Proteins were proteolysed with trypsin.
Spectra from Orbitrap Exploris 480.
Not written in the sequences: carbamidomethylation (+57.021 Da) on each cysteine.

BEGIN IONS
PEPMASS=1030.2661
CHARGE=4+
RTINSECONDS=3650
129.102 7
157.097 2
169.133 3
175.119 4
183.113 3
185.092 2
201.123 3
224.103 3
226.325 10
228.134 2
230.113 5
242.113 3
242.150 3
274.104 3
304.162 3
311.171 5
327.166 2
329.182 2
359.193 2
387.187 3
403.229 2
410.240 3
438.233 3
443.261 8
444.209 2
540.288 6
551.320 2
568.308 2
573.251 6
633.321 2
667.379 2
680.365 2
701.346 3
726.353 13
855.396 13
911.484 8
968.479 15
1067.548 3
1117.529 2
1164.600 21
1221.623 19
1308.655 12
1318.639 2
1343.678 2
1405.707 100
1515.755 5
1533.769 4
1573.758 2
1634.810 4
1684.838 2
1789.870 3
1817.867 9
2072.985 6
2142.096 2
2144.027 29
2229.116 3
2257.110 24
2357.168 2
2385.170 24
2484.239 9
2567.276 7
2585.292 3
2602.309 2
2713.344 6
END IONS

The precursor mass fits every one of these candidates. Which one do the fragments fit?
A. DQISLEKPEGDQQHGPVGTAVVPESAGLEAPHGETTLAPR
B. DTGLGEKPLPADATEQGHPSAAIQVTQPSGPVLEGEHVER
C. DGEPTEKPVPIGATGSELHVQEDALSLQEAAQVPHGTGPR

B, i.e. DTGLGEKPLPADATEQGHPSAAIQVTQPSGPVLEGEHVER. b and y ions with a match: 3 for A, 30 for B and 1 for C.

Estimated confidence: firm, 99%
Peak assignments: 157.097 is PS-CO internal, 175.119 is y_1, 183.113 is VT-H2O internal, 185.092 is PS internal, 201.123 is VT internal, 224.103 is PSG-H2O internal, 228.134 is QV internal, 230.113 is TQ internal, 242.113 is PSG internal, 242.150 is IQ internal, 274.104 is b_3, 304.162 is y_2, 311.171 is QVT-H2O internal, 327.166 is TQP internal, 329.182 is QVT internal, 359.193 is a_4, 387.187 is b_4, 403.229 is y_3, 438.233 is PSGPV internal, 444.209 is b_5, 540.288 is y_4, 551.320 is PSGPVL internal, 568.308 is PSAAIQ internal, 573.251 is b_6, 633.321 is b_13++, 701.346 is b_7, 726.353 is y_6, 855.396 is y_7, 911.484 is b_9, 968.479 is y_8, 1067.548 is y_9, 1164.600 is y_10, 1221.623 is y_11, 1308.655 is y_12, 1405.707 is y_13, 1515.755 is y_14-H2O, 1533.769 is y_14, 1634.810 is y_15, 1789.870 is b_36++, 1817.867 is b_18, 2072.985 is b_21, 2144.027 is b_22, 2229.116 is a_23, 2257.110 is b_23, 2357.168 is a_24, 2385.170 is b_24, 2484.239 is b_25, 2567.276 is b_26-H2O, 2585.292 is b_26, 2713.344 is b_27